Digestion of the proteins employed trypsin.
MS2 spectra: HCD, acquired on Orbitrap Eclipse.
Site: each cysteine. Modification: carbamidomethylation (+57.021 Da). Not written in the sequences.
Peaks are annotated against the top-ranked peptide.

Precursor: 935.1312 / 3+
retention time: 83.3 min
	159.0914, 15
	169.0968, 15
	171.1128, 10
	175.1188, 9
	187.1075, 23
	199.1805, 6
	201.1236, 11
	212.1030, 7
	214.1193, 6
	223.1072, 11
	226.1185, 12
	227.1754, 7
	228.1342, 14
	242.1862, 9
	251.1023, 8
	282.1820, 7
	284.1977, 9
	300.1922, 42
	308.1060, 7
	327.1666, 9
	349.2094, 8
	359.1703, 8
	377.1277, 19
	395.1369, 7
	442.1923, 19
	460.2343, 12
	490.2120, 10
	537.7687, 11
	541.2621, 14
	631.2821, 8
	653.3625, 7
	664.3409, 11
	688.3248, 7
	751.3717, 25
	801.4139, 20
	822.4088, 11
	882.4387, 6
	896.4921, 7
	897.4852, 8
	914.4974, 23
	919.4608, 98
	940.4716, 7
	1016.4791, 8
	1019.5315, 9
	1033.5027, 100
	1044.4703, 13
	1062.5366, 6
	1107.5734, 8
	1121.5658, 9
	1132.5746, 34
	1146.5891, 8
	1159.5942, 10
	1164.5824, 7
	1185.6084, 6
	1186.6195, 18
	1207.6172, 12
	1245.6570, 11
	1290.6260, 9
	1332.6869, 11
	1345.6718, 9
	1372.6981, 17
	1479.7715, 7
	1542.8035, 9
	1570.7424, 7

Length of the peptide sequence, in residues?
The peptide has 24 residues.

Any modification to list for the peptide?
The answer is no.

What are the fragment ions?
y1+ +R: 175.12
y5+: 664.34
y6+ +S: 751.37
y7+ +A: 822.41
y8+ +P: 919.46
y8++: 460.23
y9+ +N: 1033.50
y10+ +V: 1132.57
y11+ +L: 1245.66
y12+ +S: 1332.69
b2+ +SY: 251.10
b10+: 1164.58
y9-NH3+: 1016.48
b10-H2O+: 1146.59
a2+: 223.11
internal-PA: 169.10
internal-LI-CO: 199.18
internal-SL: 201.12
internal-NP: 212.10
internal-VN: 214.12
internal-PQ: 226.12
internal-LI: 227.18
internal-SLV-H2O: 282.18
internal-SLV: 300.19
internal-CF: 308.11
internal-PQT: 327.17
internal-CFS-H2O: 377.13
internal-CFS: 395.14
internal-PQTD: 442.19
internal-PQTDV: 541.26
internal-PQTDVF: 688.32

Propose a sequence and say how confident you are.
* SYPQTDVFLICFSLVNPASFENVR [high, 99%]

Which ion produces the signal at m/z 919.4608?
m/z 919.4608 is assigned as y8+, that is, the last 8 residues (PASFENVR), charge 1+.

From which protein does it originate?
Ras-related protein Rac1 (Rac1, P40792), residues 71 to 94; the same sequence is also encoded elsewhere (other genes: 1).

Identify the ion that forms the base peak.
m/z 1033.5027 is y9+: the last 9 residues (NPASFENVR), charge 1+.